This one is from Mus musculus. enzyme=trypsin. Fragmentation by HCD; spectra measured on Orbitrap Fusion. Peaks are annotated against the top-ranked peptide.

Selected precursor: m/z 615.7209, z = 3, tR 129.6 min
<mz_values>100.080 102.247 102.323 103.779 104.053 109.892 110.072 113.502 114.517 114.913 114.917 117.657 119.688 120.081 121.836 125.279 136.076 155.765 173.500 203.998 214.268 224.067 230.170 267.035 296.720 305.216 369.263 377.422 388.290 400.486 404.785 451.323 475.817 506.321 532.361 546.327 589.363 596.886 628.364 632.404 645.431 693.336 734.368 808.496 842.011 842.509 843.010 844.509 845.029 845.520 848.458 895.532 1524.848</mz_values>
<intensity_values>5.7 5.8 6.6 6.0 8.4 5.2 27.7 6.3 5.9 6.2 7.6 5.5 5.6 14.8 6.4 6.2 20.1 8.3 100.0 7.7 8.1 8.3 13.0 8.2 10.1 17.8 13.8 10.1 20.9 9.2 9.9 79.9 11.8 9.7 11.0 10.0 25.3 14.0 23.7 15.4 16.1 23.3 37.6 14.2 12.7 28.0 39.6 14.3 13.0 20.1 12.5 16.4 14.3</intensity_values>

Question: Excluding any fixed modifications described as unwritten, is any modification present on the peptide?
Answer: Yes. Modification(s): a TMTpro tag on the N-terminus, a TMTpro tag on K1 and a TMTpro tag on K9.

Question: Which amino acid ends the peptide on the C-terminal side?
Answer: Lysine (K).

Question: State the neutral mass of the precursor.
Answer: 1844.141 Da = 3 × (m/z − 1.00728).

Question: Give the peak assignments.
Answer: 451.323 -> y1 +K[TMTpro], 895.532 -> y5, 369.263 -> b1++ +[TMTpro]-K[TMTpro], 404.785 -> b2++ +A, 475.817 -> b4++ +AA, 532.361 -> b5++ +L, 596.886 -> b6++ +E, 632.404 -> b7++ +A, 104.053 -> imm. M, 305.216 -> cleaved tag

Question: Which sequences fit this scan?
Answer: [TMTpro]-K[TMTpro]AAALEAMK[TMTpro]
Match confidence: almost certain, 99%